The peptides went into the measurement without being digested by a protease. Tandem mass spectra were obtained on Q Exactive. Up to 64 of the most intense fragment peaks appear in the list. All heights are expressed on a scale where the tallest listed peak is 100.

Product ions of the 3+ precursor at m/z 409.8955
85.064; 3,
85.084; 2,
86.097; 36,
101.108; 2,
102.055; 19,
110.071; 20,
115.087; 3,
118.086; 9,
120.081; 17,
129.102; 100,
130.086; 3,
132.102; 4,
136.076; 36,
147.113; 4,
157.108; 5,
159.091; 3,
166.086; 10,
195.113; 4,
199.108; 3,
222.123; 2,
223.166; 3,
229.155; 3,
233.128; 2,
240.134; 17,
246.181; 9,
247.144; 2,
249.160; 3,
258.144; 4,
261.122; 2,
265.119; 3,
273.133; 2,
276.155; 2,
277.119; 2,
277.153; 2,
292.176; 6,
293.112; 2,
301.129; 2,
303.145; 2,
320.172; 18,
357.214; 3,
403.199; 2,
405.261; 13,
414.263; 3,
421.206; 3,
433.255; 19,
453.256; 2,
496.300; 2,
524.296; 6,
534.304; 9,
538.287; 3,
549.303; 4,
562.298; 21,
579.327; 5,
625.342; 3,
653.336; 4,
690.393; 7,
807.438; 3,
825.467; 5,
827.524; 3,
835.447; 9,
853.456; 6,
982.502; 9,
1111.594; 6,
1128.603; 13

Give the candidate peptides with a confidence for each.
RYLEKYEKV [very high, 99%]

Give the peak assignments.
118.086 y(1), 246.181 y(2), 538.287 y(4), 320.172 b(2), 433.255 b(3), 562.298 b(4), 690.393 b(5), 853.456 b(6), 982.502 b(7), 229.155 y(2)-17, 357.214 y(3)-18, 303.145 b(2)-17, 835.447 b(6)-18, 292.176 a(2), 405.261 a(3), 534.304 a(4), 825.467 a(6), 403.199 int(EKY-18), 421.206 int(EKY), 549.303 int(KYEK), 86.097 L/I immonium, 101.108 K immonium, 102.055 E immonium, 136.076 Y immonium

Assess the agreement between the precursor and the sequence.
-1.0 ppm, based on a calculated m/z of 409.8959.